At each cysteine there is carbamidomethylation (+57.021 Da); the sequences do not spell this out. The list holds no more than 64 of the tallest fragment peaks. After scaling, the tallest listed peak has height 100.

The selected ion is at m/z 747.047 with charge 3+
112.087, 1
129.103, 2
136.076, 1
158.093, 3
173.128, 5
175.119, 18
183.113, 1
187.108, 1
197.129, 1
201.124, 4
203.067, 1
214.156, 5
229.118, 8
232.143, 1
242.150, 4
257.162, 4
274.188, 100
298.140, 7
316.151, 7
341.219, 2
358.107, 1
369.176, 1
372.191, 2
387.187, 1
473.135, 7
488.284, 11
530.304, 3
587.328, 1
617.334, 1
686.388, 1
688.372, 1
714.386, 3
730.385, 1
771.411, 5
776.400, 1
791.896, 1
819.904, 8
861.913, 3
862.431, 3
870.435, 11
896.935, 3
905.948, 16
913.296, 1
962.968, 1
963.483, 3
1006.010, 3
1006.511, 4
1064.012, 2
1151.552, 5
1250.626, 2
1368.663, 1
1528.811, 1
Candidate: LDSLATGGRPGSNGGQGPSGAGIGR, 99%
Modifications: none; Elemental formula: C90H151N33O34; Theoretical neutral mass: 2238.1101 Da; Cleavages seen: 12 of 24; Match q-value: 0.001; Species: Neurospora crassa; Stretches of unproven order: L1-D2, G7-R9, P10-Q16, G20-I23
Assigned peaks:
R-NH3 immonium: 112.087
y1-NH3: 158.093
y1: 175.119
a2: 201.124
b2: 229.118
y2: 232.143
internal AGI: 242.150
b3-H2O: 298.140
b3: 316.151
internal DSLA: 387.187
y6: 530.304
y7: 617.334
y8: 714.386
y9: 771.411
y19 2+: 819.904
y20-NH3 2+: 861.913
y20 2+: 870.435
y21-H2O 2+: 896.935
y21 2+: 905.948
y23 2+: 1006.010
y23 2+ 13C: 1006.511
y16: 1368.663

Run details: Species of origin: Neurospora crassa. Recorded for this sample: strain: FGSC 2489; genotype: wild type; medium: Vogel's salts, pre-grown on 2% sucrose; treatment: D-xylose; dose: 2 mM; time: 2 minute. Proteins were proteolysed with trypsin. The measurements were made on Q Exactive.